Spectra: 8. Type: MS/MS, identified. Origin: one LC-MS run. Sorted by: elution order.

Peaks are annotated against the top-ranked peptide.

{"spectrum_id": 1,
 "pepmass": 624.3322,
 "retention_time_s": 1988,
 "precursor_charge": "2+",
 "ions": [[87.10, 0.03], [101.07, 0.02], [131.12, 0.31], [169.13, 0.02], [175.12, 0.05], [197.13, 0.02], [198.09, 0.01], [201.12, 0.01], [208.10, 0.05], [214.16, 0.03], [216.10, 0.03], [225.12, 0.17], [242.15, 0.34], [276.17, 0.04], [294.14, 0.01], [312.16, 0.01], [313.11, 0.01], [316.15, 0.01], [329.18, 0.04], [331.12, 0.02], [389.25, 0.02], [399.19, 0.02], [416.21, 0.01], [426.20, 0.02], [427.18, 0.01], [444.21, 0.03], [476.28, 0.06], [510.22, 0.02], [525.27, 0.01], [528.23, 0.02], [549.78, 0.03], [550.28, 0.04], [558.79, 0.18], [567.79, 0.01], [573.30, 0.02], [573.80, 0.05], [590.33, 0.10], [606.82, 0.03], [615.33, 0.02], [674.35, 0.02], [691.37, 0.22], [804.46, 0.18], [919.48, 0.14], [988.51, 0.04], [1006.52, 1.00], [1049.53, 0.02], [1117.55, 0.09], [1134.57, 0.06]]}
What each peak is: y1 +R = 175.12; y2 +T = 276.17; y3 +L = 389.25; y4 +S = 476.28; y5 +N = 590.33; y6 +T = 691.37; y7 +L = 804.46; y8 +D = 919.48; y9 +S = 1006.52; y10 +Q = 1134.57; y10^2 = 567.79; b2 +IQ = 242.15; b3 +S = 329.18; b4 +D = 444.21; y5-NH3 = 573.30; y6-NH3 = 674.35; y9-H2O = 988.51; y10-NH3 = 1117.55; y10-H2O^2 = 558.79; b2-NH3 = 225.12; b3-NH3 = 312.16; b4-H2O = 426.20; b4-NH3 = 427.18; a2 = 214.16; a4 = 416.21; parent-H2O^2 = 615.33; internal QS-H2O = 198.09; internal SL = 201.12; internal QS = 216.10; internal QSD-H2O = 313.11; internal SDL = 316.15; internal QSD = 331.12; Q immonium = 101.07
Match: IQSDLTNSLTR (almost certain)
Molecular formula: C51H90N16O20; Theoretical neutral mass: 1246.6517 Da; Precursor error: -1.5 ppm; Source protein: Dihydrolipoyl dehydrogenase (lpdA, P72740); Species: Synechocystis sp.; Observed mass: 1246.650 Da

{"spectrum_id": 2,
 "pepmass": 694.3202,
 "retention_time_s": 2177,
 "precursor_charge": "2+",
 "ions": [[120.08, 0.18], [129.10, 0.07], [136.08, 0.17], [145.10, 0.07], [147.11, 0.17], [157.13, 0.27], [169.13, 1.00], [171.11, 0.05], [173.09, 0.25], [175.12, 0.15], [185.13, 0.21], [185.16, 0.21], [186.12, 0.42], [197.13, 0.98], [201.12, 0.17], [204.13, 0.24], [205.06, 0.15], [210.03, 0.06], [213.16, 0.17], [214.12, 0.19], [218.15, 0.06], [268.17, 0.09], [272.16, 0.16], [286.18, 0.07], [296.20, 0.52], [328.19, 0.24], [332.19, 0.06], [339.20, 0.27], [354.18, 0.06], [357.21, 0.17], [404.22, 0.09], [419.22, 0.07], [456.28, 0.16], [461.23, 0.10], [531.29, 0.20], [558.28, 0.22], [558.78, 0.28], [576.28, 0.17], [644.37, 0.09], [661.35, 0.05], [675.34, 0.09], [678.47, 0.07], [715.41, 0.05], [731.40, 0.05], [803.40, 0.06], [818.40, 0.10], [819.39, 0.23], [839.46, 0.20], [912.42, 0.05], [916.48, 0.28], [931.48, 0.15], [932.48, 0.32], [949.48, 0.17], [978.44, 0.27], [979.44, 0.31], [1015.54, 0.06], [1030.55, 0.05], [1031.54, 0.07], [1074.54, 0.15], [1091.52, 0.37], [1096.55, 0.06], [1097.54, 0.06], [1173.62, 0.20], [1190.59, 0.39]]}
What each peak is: y1 +K = 147.11; y4 +GQS = 419.22; y7 +AQL = 731.40; y9 +SM = 949.48; y10 +F = 1096.55; b2 +M[Oxidation]G = 205.06; y1-H2O = 129.10; F immonium = 120.08
Match: M[Oxidation]GSFSMAQLGQSK (highly likely)
Molecular formula: C57H94N16O20S2; Theoretical neutral mass: 1386.6272 Da; Precursor error: -1.0 ppm; Source protein: magnesium chelatase (chlH, P73020); Species: Synechocystis sp.; Observed mass: 1386.626 Da

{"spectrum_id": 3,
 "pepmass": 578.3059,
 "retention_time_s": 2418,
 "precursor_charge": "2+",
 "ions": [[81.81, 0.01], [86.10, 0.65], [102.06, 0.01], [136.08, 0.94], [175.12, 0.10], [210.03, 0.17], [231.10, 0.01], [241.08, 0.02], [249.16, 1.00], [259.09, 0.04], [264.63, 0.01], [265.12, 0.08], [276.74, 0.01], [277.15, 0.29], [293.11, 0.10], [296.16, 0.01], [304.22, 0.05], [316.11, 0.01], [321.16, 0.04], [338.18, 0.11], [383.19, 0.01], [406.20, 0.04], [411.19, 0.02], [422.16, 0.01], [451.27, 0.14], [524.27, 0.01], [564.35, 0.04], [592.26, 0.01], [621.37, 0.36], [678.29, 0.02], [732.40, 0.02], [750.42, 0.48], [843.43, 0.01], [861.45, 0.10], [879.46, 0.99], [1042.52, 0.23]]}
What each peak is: y1 +R = 175.12; y2 +Y = 338.18; y3 +I = 451.27; y4 +L = 564.35; y5 +G = 621.37; y6 +E = 750.42; y7 +E = 879.46; y8 +Y = 1042.52; b2 +LY = 277.15; b3 +E = 406.20; b5 +EG = 592.26; y2-NH3 = 321.16; y6-H2O = 732.40; y7-H2O = 861.45; a2 = 249.16; internal EE-CO = 231.10; internal EE-H2O = 241.08; internal EE = 259.09; internal YE-CO = 265.12; internal YE = 293.11; internal EEG = 316.11; internal YEE = 422.16; L/I immonium = 86.10; E immonium = 102.06; Y immonium = 136.08
Match: LYEEGLIYR (almost certain)
Molecular formula: C54H82N12O16; Theoretical neutral mass: 1154.5972 Da; Precursor error: +0.1 ppm; Source protein: Valine--tRNA ligase (valS, Q55522); Species: Synechocystis sp.; Observed mass: 1154.597 Da

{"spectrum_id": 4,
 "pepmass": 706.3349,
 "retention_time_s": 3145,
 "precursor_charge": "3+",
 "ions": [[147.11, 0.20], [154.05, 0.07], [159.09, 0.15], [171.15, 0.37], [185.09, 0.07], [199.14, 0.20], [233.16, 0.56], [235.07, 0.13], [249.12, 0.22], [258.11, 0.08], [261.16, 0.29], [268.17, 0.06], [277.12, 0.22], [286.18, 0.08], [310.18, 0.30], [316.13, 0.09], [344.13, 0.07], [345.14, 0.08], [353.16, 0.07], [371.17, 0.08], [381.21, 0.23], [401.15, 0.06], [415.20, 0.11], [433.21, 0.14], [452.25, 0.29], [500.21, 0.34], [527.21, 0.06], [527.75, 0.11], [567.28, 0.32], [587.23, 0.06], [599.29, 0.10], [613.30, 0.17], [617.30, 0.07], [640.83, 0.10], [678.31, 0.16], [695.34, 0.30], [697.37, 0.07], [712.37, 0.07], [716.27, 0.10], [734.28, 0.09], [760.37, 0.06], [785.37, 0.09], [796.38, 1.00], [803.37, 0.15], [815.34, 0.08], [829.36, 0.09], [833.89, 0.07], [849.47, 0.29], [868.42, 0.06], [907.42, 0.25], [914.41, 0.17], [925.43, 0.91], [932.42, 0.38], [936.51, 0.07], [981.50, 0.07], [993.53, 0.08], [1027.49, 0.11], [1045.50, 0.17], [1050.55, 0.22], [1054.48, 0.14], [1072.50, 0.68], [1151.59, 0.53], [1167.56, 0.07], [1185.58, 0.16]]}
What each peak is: y1 +K = 147.11; y2 +Y = 310.18; y3 +A = 381.21; y4 +A = 452.25; y5 +D = 567.28; y6 +Q = 695.34; y7 +T = 796.38; y8 +E = 925.43; y9 +F = 1072.50; y10 +L = 1185.58; b2 +VV = 199.14; b3 +S = 286.18; b4 +M[Oxidation] = 433.21; b6 +PS = 617.30; b7 +W = 803.37; b8 +E = 932.42; b9 +L = 1045.50; y6-NH3 = 678.31; y8-H2O = 907.42; y9-H2O = 1054.48; y9-H2O^2 = 527.75; y10-H2O = 1167.56; y14-H2O^2 = 833.89; b3-H2O = 268.17; b4-H2O = 415.20; b6-H2O = 599.29; b7-H2O = 785.37; b8-CH4SO = 868.42; b8-H2O = 914.41; b9-CH4SO = 981.50; b9-H2O = 1027.49; a2 = 171.15; internal PS = 185.09; internal LF-CO = 233.16; internal SM[Oxidation] = 235.07; internal FE-CO = 249.12; internal DAA = 258.11; internal LF = 261.16; internal FE = 277.12; internal WE = 316.13; internal TQD = 345.14; internal PSW-H2O = 353.16; internal PSW = 371.17; internal PSWE = 500.21; internal PSWEL = 613.30; internal PSWELF = 760.37; W immonium = 159.09
Match: VVSM[Oxidation]PSWELFETQDAAYK (almost certain)
Molecular formula: C96H141N21O31S; Theoretical neutral mass: 2115.9823 Da; Precursor error: +0.3 ppm; Source protein: Transketolase (tktA, P73282); Species: Synechocystis sp.; Observed mass: 2115.983 Da

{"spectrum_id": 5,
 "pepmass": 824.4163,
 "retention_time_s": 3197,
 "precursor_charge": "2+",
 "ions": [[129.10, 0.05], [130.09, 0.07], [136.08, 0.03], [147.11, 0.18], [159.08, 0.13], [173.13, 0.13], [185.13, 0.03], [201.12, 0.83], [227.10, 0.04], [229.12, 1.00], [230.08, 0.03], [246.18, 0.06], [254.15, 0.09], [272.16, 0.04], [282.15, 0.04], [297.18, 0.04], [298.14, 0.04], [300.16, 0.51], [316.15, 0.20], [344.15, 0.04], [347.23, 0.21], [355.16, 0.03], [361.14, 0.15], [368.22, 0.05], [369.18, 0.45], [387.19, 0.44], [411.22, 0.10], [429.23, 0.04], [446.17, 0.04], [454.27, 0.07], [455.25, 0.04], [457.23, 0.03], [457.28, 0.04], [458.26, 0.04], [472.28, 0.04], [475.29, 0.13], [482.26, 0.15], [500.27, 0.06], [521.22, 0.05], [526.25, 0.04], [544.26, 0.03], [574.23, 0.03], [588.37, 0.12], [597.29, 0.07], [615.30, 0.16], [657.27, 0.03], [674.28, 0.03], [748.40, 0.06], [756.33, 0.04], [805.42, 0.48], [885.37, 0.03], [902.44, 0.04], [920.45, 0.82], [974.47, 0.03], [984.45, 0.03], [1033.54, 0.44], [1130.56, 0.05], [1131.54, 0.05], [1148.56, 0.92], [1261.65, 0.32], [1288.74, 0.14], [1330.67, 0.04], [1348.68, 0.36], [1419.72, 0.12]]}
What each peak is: y1 +K = 147.11; y2 +V = 246.18; y3 +T = 347.23; y4 +Q = 475.29; y5 +L = 588.37; y6 +C[Carbamidomethyl] = 748.40; y7 +G = 805.42; y8 +D = 920.45; y9 +I = 1033.54; y10 +D = 1148.56; y11 +L = 1261.65; y12 +S = 1348.68; y13 +A = 1419.72; b2 +DL = 229.12; b3 +A = 300.16; b4 +S = 387.19; b5 +L = 500.27; b6 +D = 615.30; y1-H2O = 129.10; y1-NH3 = 130.09; y4-H2O = 457.28; y4-NH3 = 458.26; y8-H2O = 902.44; y10-H2O = 1130.56; y10-NH3 = 1131.54; y12-H2O = 1330.67; b3-H2O = 282.15; b4-H2O = 369.18; b5-H2O = 482.26; b6-H2O = 597.29; a2 = 201.12; a3 = 272.16; a5 = 472.28; internal AS = 159.08; internal LA = 185.13; internal SLD-H2O = 298.14; internal SLD = 316.15; internal DID = 344.15; internal SLDI = 429.23; internal IDGC[Carbamidomethyl] = 446.17; internal LDID = 457.23
Match: DLASLDIDGC[Carbamidomethyl]LQTVK (almost certain)
Molecular formula: C69H118N18O26S; Theoretical neutral mass: 1646.8185 Da; Precursor error: -0.3 ppm; Source protein: Sll0887 protein (sll0887, Q55361); Species: Synechocystis sp.; Observed mass: 1646.818 Da

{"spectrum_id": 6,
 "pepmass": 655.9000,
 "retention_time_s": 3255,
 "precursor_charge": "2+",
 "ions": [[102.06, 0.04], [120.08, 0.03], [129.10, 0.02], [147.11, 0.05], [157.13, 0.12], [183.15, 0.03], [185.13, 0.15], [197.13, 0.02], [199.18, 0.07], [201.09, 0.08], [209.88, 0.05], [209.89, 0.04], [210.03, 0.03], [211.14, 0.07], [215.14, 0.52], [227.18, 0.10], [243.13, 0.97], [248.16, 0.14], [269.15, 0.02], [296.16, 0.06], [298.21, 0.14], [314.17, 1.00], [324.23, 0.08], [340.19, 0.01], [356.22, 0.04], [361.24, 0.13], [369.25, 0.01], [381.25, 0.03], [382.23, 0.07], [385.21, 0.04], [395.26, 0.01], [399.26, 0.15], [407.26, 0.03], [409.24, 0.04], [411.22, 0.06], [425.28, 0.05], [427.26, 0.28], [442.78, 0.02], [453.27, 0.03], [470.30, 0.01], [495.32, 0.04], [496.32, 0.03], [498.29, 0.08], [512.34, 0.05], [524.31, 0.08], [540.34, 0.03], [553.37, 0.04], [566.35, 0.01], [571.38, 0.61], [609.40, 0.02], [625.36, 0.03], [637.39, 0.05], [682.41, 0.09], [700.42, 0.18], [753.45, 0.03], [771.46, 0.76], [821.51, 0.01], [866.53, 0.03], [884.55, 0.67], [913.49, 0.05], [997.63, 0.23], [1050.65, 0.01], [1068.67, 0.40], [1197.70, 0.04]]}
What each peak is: y1 +K = 147.11; y2 +T = 248.16; y3 +L = 361.24; y5 +PL = 571.38; y6 +E = 700.42; y7 +A = 771.46; y8 +L = 884.55; y8^2 = 442.78; y9 +L = 997.63; y10 +A = 1068.67; y11 +E = 1197.70; b2 +LE = 243.13; b3 +A = 314.17; b4 +L = 427.26; b5 +L = 540.34; y1-H2O = 129.10; y5-H2O = 553.37; y6-H2O = 682.41; y7-H2O = 753.45; y8-H2O = 866.53; y10-H2O = 1050.65; b3-H2O = 296.16; b4-H2O = 409.24; a2 = 215.14; a4 = 399.26; a5 = 512.34; internal AL-CO = 157.13; internal PL-CO = 183.15; internal AL = 185.13; internal LL-CO = 199.18; internal EA = 201.09; internal PL = 211.14; internal LL = 227.18; internal ALL = 298.21; internal PLL = 324.23; internal EPL = 340.19; internal ALLA = 369.25; internal LAEP = 411.22; internal PLLT = 425.28; internal EPLL = 453.27; E immonium = 102.06
Match: LEALLAEPLLTK (almost certain)
Molecular formula: C61H107N13O18; Theoretical neutral mass: 1309.7857 Da; Precursor error: -0.2 ppm; Source protein: Ferredoxin--nitrite reductase (nirA, Q55366); Species: Synechocystis sp.; Observed mass: 1309.785 Da

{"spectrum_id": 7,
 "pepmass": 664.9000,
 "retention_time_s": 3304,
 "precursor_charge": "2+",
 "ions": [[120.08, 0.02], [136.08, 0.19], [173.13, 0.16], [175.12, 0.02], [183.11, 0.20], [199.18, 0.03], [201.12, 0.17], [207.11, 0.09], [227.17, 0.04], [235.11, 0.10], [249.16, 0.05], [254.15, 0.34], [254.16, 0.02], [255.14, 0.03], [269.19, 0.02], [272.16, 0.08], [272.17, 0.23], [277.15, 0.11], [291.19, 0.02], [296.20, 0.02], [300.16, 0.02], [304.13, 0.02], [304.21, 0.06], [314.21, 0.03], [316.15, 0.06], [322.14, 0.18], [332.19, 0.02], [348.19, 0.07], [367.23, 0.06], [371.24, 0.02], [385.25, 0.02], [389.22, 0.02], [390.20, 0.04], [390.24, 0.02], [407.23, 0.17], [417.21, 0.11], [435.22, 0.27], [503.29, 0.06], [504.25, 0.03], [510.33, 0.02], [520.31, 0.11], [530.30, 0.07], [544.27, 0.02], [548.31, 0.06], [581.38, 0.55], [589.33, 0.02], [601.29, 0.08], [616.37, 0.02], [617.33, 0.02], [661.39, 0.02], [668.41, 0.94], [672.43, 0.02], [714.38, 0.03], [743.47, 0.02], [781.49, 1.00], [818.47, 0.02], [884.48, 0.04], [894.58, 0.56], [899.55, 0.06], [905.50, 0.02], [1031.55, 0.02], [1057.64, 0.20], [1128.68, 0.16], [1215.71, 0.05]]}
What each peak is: y1 +R = 175.12; y2 +P = 272.17; y3 +V = 371.24; y5 +PI = 581.38; y6 +S = 668.41; y7 +L = 781.49; y8 +L = 894.58; y10 +AY = 1128.68; y11 +S = 1215.71; b2 +LS = 201.12; b3 +A = 272.16; b4 +Y = 435.22; b5 +L = 548.31; b6 +L = 661.39; b10 = 1057.64; y2-H2O = 254.16; y2-NH3 = 255.14; b2-H2O = 183.11; b3-H2O = 254.15; b4-H2O = 417.21; b5-H2O = 530.30; a2 = 173.13; a4 = 407.23; a5 = 520.31; internal LL-CO = 199.18; internal AY-CO = 207.11; internal LL = 227.17; internal AY = 235.11; internal YL-CO = 249.16; internal YL = 277.15; internal LLS-H2O = 296.20; internal SAY-H2O = 304.13; internal LLS = 314.21; internal SAY = 322.14; internal AYL = 348.19; internal YLL = 390.24; Y immonium = 136.08
Match: LSAYLLSPIVPR (almost certain)
Molecular formula: C63H105N15O16; Theoretical neutral mass: 1327.7864 Da; Precursor error: -0.7 ppm; Source protein: Methionine--tRNA ligase (metG, Q55729); Species: Synechocystis sp.; Observed mass: 1327.785 Da

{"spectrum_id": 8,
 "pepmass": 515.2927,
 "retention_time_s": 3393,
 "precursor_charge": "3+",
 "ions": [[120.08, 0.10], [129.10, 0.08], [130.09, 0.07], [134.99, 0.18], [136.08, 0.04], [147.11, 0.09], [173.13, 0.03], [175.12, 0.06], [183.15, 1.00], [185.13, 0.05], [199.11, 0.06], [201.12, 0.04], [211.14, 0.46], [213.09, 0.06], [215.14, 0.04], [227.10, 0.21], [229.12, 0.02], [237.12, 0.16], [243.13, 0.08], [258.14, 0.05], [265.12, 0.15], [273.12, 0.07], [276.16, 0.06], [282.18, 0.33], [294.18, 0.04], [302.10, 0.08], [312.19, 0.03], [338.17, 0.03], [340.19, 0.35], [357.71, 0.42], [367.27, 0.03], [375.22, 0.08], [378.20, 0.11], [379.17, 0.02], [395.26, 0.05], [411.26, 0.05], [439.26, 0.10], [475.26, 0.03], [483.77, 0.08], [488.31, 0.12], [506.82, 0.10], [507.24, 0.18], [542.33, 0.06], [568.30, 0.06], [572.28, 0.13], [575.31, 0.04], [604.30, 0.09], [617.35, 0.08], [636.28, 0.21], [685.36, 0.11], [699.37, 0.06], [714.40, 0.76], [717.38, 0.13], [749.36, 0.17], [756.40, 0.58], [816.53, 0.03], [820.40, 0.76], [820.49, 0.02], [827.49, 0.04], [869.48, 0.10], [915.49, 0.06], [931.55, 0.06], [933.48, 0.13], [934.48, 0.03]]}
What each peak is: y1 +K = 147.11; y2 +E = 276.16; y3 +V = 375.22; y4 +I = 488.31; y5 +E = 617.35; y6 +P = 714.40; y6^2 = 357.71; y7 +I = 827.49; b2 +TY = 265.12; b3 +I = 378.20; b4 +E = 507.24; b5 +P = 604.30; b6 +L = 717.38; y1-H2O = 129.10; y1-NH3 = 130.09; y2-H2O = 258.14; b6-H2O = 699.37; a2 = 237.12; internal IEP = 340.19; internal PEIV = 439.26; internal PEIVE = 568.30; Y immonium = 136.08
Match: TYIEPLIPEIVEK (almost certain)
Molecular formula: C73H118N14O22; Theoretical neutral mass: 1542.8545 Da; Precursor error: +1.1 ppm; Source protein: Carbamoyl phosphate synthase large chain (carB, Q55756); Species: Synechocystis sp.; Observed mass: 1542.856 Da

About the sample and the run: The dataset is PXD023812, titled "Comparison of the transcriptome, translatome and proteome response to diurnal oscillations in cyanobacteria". Taxon: Synechocystis sp. PCC 6803 substr. GT-I. Recorded for this sample: strain: PCC 6803 substrain GT-I; material: cells; medium: BG-11; setting: turbidostat photobioreactor, artificial day-night light regime, 7% CO2. Digestion enzyme: trypsin. Measured on Q Exactive HF (HCD).